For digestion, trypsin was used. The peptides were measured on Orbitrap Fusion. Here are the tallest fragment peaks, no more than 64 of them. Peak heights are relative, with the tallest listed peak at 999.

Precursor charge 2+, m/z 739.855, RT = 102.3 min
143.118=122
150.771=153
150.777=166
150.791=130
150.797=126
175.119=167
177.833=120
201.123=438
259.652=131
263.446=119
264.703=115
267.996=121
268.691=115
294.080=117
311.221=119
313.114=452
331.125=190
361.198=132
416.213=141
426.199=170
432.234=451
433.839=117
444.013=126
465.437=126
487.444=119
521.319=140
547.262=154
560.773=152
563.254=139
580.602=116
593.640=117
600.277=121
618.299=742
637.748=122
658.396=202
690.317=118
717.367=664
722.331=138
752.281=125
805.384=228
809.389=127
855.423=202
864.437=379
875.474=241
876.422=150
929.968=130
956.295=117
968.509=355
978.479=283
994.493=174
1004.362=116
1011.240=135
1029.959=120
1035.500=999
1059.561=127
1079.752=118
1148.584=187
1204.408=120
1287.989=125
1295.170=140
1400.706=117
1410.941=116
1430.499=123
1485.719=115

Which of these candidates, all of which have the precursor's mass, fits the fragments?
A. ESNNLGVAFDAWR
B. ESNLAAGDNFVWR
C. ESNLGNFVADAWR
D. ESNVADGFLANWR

C. Counting the matched b and y ions gives 7 for A, 5 for B, 11 for C and 6 for D.

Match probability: 99%
Peak annotations: 175.12: y1, 313.11: b3-H2O, 331.13: b3, 361.20: y2, 426.20: b4-H2O, 432.23: y3, 547.26: y4, 618.30: y5, 717.37: y6, 864.44: y7, 978.48: y8, 1035.50: y9, 1148.58: y10